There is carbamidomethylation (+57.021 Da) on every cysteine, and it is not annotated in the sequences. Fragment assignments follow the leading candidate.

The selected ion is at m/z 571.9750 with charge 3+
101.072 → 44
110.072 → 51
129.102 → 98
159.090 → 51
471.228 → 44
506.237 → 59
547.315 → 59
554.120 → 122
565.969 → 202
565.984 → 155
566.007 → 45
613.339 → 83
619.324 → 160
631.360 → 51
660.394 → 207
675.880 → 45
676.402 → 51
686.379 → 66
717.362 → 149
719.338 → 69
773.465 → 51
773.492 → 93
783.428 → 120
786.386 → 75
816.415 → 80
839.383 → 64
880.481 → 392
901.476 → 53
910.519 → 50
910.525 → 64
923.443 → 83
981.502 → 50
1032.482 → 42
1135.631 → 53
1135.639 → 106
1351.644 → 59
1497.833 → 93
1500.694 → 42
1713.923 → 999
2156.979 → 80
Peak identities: y5 = 547.315; y6 +I = 660.394; y7 +L = 773.465; y8 +H = 910.525; y10 +PQ = 1135.639; y12++ +SK = 675.880; y13 +F = 1497.833; b8++ = 471.228; y1-H2O = 129.102; b7-H2O = 786.386; b8-H2O = 923.443; b11-NH3++ = 619.324; b12-H2O = 1351.644; precursor-H2O+++ = 565.969; imm(Q) = 101.072; imm(H) = 110.072
Matches:
1) ESFSKPQHLISDVVK (prob. 0.99)
Mods: none | Monoisotopic mass: 1712.9097 Da | Precursor mass error: -3.8 ppm | Source protein: E1 ubiquitin-activating enzyme (D915_006677, A0A4E0R9W8) | Residues: 304-318 | Species: Fasciola hepatica | Precursor neutral mass: 1712.903 Da | Stretches of unproven order: E1-S2, S4-K5, P6-Q7, S11-K15

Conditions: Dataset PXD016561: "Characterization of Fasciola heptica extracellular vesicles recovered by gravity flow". The origin of the sample is Fasciola hepatica. The sample: material: extracellular vesicles from excretory-secretory products; time: adult stage, 5 h culture; extract: gravity flow dialysis isolation. Enzyme used for proteolysis: trypsin.